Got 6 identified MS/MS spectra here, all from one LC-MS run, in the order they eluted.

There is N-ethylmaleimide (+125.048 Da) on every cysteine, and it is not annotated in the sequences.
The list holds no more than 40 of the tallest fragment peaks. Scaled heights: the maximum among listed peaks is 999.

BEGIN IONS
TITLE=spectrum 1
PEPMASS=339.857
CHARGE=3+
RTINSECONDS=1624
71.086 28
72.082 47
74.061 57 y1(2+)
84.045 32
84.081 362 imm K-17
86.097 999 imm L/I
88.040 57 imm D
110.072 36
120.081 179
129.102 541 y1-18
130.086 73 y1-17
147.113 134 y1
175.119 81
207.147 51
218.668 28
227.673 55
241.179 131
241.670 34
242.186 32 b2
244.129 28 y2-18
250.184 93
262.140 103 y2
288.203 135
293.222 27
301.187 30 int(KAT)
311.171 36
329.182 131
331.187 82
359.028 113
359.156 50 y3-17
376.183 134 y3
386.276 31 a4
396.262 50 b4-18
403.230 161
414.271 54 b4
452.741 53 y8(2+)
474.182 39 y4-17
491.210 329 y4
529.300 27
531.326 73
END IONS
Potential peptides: {"LKATIDNDK": 0.99}
Mods: none
Calculated monoisotopic mass: 1016.5502 Da
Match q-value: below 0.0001
Order taken from the database: A3-T4

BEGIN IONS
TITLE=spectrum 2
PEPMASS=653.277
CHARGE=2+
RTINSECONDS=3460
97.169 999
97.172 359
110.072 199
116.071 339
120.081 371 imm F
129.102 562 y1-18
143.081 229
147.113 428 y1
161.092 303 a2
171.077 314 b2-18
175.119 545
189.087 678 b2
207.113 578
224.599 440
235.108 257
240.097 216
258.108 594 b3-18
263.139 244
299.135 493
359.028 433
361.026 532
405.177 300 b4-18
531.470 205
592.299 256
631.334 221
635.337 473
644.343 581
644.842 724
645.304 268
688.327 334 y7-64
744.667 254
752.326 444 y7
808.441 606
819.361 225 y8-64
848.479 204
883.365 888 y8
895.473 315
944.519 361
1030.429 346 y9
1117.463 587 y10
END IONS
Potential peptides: {"STSFMDQM(ox)SGAK": 0.90}
Mods: oxidation on M8
Calculated monoisotopic mass: 1304.5377 Da
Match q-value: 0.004
Order taken from the database: S1-T2, D6-A11

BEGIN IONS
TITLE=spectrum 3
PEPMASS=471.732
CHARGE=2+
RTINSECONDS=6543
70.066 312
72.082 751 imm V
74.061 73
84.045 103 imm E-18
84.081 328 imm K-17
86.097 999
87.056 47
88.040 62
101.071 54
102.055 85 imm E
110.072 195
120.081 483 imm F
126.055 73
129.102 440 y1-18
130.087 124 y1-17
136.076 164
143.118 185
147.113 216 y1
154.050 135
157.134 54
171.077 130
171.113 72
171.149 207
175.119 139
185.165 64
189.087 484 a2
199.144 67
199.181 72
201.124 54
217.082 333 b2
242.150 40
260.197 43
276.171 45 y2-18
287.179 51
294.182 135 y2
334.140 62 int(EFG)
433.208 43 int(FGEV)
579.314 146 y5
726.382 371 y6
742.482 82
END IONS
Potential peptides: {"SEFGEVFK": 0.98}
Mods: none
Calculated monoisotopic mass: 941.4494 Da
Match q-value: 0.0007
Order taken from the database: S1-E2, G4-V6

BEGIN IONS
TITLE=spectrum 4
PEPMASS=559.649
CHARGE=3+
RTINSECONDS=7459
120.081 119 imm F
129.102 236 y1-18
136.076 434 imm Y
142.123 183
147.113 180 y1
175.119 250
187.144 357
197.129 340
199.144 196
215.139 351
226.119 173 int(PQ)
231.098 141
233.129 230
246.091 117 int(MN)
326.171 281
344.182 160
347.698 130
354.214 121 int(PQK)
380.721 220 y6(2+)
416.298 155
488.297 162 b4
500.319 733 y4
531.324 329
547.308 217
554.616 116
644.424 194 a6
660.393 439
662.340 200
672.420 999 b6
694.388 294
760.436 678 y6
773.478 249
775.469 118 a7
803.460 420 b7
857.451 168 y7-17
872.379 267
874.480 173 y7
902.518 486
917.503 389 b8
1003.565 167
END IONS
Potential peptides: {"RALFALMNPYPQKK": 0.90}
Mods: none
Calculated monoisotopic mass: 1675.9232 Da
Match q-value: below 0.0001
Species: Drosophila melanogaster
Order taken from the database: R1-F4, A5-L6, P9-Y10, P11-K13

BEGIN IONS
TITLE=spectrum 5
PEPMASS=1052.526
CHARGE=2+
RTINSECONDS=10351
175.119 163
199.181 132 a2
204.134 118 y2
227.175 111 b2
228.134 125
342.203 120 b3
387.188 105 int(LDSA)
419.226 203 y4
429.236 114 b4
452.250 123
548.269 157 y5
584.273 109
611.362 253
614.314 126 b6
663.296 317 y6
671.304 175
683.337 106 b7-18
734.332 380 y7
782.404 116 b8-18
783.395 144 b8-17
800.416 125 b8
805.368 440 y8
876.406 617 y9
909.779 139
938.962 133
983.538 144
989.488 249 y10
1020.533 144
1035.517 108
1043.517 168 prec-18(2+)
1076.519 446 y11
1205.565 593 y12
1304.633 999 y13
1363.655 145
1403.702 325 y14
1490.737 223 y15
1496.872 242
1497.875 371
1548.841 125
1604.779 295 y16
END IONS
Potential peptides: {"ILDSANSVVESLAAADESQGK": 0.99}
Mods: none
Calculated monoisotopic mass: 2103.0332 Da
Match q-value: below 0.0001
Species: Drosophila melanogaster
Order taken from the database: S18-Q19, G20-K21

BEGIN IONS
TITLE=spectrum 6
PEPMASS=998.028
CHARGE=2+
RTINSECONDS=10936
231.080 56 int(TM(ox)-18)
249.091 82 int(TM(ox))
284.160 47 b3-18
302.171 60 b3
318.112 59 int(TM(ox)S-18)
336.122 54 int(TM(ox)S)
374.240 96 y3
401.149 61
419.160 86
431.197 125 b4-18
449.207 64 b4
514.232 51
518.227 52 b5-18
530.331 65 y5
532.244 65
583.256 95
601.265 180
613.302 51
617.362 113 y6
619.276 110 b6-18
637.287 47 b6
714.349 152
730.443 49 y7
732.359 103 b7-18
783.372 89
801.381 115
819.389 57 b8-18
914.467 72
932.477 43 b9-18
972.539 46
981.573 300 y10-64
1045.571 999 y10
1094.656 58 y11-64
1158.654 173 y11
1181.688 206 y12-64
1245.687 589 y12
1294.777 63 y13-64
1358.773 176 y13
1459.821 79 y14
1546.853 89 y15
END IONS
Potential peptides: {"SITM(ox)STISLPAM(ox)LSGVNLK": 0.99}
Mods: oxidation on M4 and oxidation on M12
Calculated monoisotopic mass: 1994.0428 Da
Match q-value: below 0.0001
Species: Drosophila melanogaster
Order taken from the database: S1-T3, P10-M12, G15-V16, N17-K19

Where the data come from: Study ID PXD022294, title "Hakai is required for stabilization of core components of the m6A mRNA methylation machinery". The sample originates from Drosophila melanogaster. Sample conditions: strain: S2R+; material: cells; genotype: control knockdown (lacZ dsRNA). The proteins underwent trypsin digestion. Spectra were acquired by HCD fragmentation; the instrument was Q Exactive Plus.